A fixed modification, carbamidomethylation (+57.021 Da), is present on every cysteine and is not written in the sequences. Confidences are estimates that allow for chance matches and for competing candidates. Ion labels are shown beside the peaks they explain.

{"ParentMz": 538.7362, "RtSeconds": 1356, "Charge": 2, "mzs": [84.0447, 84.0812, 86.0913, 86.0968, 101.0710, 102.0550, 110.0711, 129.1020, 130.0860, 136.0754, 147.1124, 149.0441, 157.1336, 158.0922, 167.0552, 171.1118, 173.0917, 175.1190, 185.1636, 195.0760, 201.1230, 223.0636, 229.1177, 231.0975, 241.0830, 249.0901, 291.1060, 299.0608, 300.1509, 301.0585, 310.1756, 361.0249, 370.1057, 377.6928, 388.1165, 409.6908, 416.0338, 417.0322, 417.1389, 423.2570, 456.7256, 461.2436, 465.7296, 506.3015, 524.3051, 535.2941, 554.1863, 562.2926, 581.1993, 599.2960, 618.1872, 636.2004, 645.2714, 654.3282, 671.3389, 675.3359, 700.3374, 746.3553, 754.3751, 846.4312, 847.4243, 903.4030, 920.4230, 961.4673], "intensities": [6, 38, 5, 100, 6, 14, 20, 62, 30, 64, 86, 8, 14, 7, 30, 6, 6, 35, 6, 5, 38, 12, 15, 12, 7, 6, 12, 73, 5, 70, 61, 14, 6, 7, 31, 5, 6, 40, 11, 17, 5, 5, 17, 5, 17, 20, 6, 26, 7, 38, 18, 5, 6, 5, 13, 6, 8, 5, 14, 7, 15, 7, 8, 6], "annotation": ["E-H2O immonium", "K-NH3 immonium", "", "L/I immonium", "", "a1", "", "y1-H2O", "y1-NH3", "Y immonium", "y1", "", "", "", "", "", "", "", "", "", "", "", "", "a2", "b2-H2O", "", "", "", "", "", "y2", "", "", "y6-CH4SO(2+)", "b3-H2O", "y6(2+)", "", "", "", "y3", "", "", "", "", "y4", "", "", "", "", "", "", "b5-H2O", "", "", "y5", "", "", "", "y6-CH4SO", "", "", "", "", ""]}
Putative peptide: EEM[Oxidation]M[Oxidation]TLYK (firm)
PTMs: oxidation on M3 and oxidation on M4 | Formula: C45H73N9O17S2 | Matched intensity: 47% | Species: Nasonia vitripennis | Precursor neutral mass: 1075.458 Da

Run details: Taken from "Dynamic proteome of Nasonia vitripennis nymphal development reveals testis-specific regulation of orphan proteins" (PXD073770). The sample originates from Nasonia vitripennis. Enzyme used for proteolysis: trypsin. These spectra were measured on Q Exactive HF.